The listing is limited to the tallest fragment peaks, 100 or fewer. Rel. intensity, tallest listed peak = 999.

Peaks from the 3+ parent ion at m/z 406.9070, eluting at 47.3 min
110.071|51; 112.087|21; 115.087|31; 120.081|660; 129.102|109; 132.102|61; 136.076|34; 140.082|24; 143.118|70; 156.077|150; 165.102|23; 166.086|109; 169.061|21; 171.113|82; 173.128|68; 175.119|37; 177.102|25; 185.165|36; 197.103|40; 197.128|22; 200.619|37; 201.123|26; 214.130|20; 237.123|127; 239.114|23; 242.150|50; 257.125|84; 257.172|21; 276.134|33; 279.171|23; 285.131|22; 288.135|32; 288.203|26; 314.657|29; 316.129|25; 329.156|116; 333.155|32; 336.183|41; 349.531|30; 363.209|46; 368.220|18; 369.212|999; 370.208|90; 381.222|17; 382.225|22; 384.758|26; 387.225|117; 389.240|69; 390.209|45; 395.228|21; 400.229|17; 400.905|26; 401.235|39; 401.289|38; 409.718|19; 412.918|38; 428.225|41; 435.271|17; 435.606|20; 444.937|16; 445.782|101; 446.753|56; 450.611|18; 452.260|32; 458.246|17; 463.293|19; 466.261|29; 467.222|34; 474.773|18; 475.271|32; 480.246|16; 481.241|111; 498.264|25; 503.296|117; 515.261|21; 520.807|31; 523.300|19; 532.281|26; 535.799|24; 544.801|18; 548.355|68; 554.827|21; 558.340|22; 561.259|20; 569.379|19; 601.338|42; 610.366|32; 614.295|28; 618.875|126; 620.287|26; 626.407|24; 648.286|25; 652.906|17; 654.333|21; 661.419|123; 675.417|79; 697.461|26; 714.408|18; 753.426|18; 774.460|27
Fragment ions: 132.10 (y1 +L), 288.20 (y2 +R), 401.29 (y3 +L), 548.36 (y4 +F), 445.78 (y7²⁺ +VSR), 503.30 (y8²⁺ +D), 214.13 (b2 +GR), 329.16 (b3 +D), 428.23 (b4 +V), 515.26 (b5 +S), 336.18 (b6²⁺ +R), 409.72 (b7²⁺ +F), 466.26 (b8²⁺ +L), 774.46 (y6-NH3), 197.10 (b2-NH3), 156.08 (b3-H2O²⁺), 654.33 (b6-NH3), 535.80 (b9-NH3²⁺), 400.23 (a4), 400.91 (p-H2O³⁺), 401.24 (p-NH3³⁺), 112.09 (immonium R-NH3), 120.08 (immonium F)
Proposed sequence: GRDVSRFLRL
Probability correct: 0.99
Could also be: nothing close
Modified residues: none
Elemental formula: C53H91N19O14
Calculated mass: 1217.6993 Da
Precursor mass error: -0.1 ppm
Backbone bonds with an ion: 8 of 9
Protein: Alpha-centractin (ACTR1A, P61163)
Stretches of unproven order: G1-R2

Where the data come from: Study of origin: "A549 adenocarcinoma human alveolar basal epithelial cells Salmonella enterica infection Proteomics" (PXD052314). Organisms in this study: Escherichia coli and Homo sapiens. The sample: strain: A549; material: cells. Take into account that no protease digestion was applied to these peptides. Fragment spectra were generated by HCD and measured on Orbitrap Exploris 480.